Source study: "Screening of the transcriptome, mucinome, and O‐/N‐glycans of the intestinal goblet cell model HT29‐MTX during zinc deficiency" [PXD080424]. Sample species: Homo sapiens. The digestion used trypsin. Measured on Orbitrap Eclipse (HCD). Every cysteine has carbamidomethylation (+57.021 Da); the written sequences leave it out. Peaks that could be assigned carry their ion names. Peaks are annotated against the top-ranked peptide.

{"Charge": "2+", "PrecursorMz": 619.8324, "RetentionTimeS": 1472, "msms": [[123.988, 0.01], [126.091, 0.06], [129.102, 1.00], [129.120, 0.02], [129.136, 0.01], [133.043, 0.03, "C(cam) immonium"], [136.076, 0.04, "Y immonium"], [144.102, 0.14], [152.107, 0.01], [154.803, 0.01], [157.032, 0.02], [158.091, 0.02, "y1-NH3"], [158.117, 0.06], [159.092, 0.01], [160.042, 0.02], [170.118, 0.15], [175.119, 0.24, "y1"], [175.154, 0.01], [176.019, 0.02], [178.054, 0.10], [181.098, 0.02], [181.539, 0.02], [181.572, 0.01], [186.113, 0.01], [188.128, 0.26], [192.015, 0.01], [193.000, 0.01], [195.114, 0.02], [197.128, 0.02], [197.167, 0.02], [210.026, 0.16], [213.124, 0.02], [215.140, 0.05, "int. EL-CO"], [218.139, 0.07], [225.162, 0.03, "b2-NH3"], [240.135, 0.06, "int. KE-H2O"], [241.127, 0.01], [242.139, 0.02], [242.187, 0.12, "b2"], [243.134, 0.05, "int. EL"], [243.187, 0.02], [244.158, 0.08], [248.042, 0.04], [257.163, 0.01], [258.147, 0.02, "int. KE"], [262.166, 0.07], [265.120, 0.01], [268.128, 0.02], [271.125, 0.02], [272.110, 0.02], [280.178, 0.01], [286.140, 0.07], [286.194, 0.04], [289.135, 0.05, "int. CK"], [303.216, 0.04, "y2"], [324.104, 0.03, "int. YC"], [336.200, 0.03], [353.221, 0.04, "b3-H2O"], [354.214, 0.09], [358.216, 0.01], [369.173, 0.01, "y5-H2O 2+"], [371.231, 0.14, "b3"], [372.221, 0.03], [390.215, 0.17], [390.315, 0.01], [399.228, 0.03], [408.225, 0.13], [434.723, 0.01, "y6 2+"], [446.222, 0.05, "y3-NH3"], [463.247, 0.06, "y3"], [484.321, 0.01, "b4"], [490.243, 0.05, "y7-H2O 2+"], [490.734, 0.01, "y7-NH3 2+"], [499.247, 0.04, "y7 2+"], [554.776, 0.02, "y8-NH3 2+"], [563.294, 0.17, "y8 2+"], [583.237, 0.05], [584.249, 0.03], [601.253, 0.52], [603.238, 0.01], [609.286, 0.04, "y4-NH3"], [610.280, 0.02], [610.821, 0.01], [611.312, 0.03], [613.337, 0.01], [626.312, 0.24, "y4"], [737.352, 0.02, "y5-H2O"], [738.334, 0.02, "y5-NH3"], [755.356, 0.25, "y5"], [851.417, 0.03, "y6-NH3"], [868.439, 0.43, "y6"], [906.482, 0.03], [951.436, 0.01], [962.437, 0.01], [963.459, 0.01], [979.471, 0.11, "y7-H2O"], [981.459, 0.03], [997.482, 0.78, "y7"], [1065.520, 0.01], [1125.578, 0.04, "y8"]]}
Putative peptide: LKELEYCKR
Match confidence: very high
Mods: only the fixed ones | Calculated monoisotopic mass: 1237.6489 Da | Intensity explained: 45% | Cleavages seen: 8 of 8 | From protein: Protein POF1B (POF1B, Q8WVV4) | Protein positions: 419-427 | Precursor neutral mass: 1237.650 Da